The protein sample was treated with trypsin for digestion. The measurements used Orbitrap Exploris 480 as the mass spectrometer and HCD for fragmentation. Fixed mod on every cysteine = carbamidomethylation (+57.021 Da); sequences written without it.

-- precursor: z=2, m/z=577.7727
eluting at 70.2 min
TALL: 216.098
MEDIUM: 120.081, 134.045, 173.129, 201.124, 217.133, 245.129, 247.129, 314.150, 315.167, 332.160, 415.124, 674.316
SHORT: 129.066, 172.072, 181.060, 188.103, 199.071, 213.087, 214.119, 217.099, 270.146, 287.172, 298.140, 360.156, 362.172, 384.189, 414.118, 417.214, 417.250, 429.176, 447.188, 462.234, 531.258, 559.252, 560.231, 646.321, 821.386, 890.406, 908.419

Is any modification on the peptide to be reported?
No.

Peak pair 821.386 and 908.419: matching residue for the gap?
The spacing comes out at 87.033. That corresponds to serine (S), residue mass 87.032.

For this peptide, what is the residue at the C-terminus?
D (aspartate).

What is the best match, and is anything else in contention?
TNVFDPFSLD
Match confidence: 99%
Other possibilities: none

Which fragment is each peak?
216.098 = b2, 120.081 = immonium F, 173.129 = int. SL-28, 315.167 = b3, 314.150 = int. PFS-18, 332.160 = int. PFS, 201.124 = int. SL, 217.133 = int. PF-28, 247.129 = y2, 245.129 = int. PF, 134.045 = y1, 674.316 = b6, 559.252 = b5-18, 362.172 = int. VFD, 890.406 = b8-18, 360.156 = int. FDP, 908.419 = b8, 560.231 = b5-17, 646.321 = a6, 188.103 = a2, 199.071 = b2-17, 821.386 = b7, 462.234 = b4, 447.188 = int. DPFS, 287.172 = a3, 214.119 = int. NV, 298.140 = b3-17, 213.087 = int. DP, 217.099 = b2+i

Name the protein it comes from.
18.1 kDa class I heat shock protein (LOC107959105, A0A1U8PJT9, Gossypium hirsutum), residues 14 to 23; the same sequence is also encoded elsewhere (other genes: 4).

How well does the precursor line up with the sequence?
theoretical_mz=577.7719; error=+1.5 ppm.